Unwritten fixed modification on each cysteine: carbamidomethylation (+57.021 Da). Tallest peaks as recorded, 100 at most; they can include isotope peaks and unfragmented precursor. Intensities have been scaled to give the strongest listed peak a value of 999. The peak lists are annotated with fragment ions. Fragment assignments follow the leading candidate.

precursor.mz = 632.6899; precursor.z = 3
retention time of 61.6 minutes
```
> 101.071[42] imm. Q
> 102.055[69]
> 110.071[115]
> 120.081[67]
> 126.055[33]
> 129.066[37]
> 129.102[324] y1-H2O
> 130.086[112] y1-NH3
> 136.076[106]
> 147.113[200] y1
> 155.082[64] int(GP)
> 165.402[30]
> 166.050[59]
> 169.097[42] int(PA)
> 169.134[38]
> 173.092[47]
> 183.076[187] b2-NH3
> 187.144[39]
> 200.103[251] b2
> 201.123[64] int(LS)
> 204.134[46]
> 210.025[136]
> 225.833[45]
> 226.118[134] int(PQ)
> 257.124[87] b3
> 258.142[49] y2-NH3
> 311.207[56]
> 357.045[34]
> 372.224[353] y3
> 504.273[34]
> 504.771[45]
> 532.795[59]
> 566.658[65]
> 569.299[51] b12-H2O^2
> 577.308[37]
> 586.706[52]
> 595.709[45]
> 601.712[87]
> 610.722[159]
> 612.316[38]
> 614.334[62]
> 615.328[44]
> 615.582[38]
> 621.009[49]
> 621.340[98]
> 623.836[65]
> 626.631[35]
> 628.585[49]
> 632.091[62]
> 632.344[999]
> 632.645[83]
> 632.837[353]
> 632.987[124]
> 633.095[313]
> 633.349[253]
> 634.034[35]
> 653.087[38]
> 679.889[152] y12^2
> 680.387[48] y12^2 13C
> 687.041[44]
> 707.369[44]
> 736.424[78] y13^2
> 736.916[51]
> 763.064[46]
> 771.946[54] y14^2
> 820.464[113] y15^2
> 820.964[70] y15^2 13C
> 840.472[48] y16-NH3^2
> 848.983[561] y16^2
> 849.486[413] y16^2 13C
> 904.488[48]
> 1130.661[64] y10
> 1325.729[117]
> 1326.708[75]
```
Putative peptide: AQGPAIDLSSSKQKIPQK
Certainty: 0.90
Next best: -
Elemental formula: C82H142N24O27
Calculated monoisotopic mass: 1895.0476 Da
Precursor mass error: +0.1 ppm
Matched intensity: 43%
Backbone bonds with an ion: 8 of 17
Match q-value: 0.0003
Measured neutral mass: 1895.048 Da
Order taken from the database: A1-Q2, D7-L8, S9-I15, P16-Q17

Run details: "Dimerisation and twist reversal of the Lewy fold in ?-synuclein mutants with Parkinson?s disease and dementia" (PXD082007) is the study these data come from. The sample is from Homo sapiens. Recorded for this sample: material: brain; extract: sarkosyl-insoluble fraction; clinical group: Parkinson's disease; method: label-free LC-MS/MS, Q Exactive Plus. Proteolytic enzyme: trypsin. Fragmentation technique: HCD.